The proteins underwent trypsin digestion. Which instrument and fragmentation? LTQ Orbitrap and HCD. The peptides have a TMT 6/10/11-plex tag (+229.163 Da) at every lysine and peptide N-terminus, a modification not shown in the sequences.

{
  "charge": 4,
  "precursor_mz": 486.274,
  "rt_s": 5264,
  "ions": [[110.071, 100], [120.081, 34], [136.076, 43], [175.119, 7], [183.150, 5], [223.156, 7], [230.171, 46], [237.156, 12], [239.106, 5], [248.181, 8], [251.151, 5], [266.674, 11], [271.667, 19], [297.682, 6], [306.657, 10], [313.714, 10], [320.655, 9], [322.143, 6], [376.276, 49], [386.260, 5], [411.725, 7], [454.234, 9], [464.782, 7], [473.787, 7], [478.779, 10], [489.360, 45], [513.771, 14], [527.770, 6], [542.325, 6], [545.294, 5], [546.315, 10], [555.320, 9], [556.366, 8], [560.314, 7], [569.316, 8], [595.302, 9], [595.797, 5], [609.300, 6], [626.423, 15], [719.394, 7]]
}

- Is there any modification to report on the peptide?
  Yes; phosphorylation on S3.

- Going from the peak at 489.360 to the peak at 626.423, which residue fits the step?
  gap=137.063; residue=histidine (H); residue mass=137.059

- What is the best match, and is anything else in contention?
  1. SRS[+79.9663]PLGFYVHLK (0.98)

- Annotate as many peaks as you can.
  y1 376.28
y2 489.36
y3 626.42
y3²⁺ 313.71
b2²⁺ 237.16
b3²⁺ 320.66
b6²⁺ 454.23
b7²⁺ 527.77
b8²⁺ 609.30
b3-H3PO4 542.33
b3-H3PO4²⁺ 271.67
b7-H3PO4²⁺ 478.78
b8-H3PO4²⁺ 560.31
HL-CO internal 223.16
HL internal 251.15
immonium H 110.07
immonium F 120.08
immonium Y 136.08
intact tag 230.17

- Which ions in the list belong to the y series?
  y1, y2 and y3.

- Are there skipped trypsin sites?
  After R2; 1 in total.

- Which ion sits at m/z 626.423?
  Identity of m/z 626.423: y3 - the last 3 residues (HLK), charge 1+.

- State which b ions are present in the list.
  b2, b3, b6, b7 and b8.